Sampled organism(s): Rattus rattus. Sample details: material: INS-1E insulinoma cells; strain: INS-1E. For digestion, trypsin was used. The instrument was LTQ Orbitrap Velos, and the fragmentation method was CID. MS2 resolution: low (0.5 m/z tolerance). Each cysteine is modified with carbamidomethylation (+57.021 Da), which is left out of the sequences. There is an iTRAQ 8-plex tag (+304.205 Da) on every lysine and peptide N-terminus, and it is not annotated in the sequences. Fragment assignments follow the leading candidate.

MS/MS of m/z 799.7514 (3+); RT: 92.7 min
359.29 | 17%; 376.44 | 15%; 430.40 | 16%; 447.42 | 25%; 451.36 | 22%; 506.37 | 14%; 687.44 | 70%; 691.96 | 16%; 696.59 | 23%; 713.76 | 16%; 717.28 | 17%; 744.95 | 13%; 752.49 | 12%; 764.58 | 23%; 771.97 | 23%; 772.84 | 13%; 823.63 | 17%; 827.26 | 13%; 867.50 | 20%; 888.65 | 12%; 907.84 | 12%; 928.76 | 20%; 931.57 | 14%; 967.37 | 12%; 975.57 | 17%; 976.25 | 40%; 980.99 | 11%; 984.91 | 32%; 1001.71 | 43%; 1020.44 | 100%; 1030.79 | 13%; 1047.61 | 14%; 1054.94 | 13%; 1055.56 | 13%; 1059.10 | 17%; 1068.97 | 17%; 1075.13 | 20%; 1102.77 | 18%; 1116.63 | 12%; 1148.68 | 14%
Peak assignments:
m/z 359.29: y3 +PSR
m/z 430.40: y4 +A
m/z 1102.77: y10
m/z 976.25: y17 2+
m/z 376.44: b1 +A
m/z 447.42: b2 +A
m/z 888.65: b6
m/z 1001.71: b7 +I
m/z 1148.68: b8 +F
m/z 827.26: b12 2+
m/z 984.91: b15 2+ +DSL
m/z 1020.44: b16 2+ +A
m/z 1068.97: b17 2+ +P
Ranking:
* AAAPCIIFFDELDSLAPSR, 0.99
Formula: C101[13C]7H169N26[15N]O32S
Error: -1.2 ppm
Explained intensity: 43%
Bond coverage: 10 of 18
Observed mass: 2396.232 Da